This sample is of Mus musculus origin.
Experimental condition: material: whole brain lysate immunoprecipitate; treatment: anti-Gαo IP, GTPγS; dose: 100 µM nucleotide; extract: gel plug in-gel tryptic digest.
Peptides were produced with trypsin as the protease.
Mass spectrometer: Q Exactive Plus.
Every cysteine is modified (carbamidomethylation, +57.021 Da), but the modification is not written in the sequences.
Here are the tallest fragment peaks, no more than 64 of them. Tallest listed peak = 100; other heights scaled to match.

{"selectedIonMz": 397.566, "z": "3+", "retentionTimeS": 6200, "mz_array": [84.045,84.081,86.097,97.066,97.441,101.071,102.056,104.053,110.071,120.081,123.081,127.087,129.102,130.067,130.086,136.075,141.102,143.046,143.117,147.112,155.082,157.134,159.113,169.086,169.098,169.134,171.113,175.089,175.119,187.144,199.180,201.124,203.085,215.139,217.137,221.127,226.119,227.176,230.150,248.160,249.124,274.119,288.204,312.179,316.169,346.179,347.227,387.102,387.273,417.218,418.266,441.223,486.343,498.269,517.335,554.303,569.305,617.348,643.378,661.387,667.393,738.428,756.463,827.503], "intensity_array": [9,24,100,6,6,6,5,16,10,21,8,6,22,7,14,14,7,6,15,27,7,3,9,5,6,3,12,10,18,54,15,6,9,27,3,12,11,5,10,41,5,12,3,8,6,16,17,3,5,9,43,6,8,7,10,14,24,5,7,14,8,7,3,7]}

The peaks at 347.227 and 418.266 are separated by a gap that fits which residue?
It works out to 71.039, which fits alanine (A) (residue mass 71.037).

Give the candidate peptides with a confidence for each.
- TLMALGSVAVTK [0.99]

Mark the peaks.
147.112 y_1 | 248.160 y_2 | 347.227 y_3 | 418.266 y_4 | 517.335 y_5 | 661.387 y_7 | 215.139 b_2 | 346.179 b_3 | 417.218 b_4 | 129.102 y_1-H2O | 130.086 y_1-NH3 | 230.150 y_2-H2O | 201.124 y_4-NH3^2 | 643.378 y_7-H2O | 756.463 y_8-H2O | 827.503 y_9-H2O | 187.144 a_2 | 143.117 internal LG-CO | 171.113 internal LG | 175.089 internal MA-CO | 203.085 internal MA | 316.169 internal LMA | 84.081 K-NH3 immonium | 86.097 L/I immonium | 104.053 M immonium

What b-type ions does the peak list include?
b2, b3 and b4.

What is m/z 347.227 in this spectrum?
You are looking at y_3 at m/z 347.227, which corresponds to the last 3 residues (VTK), charge 1+.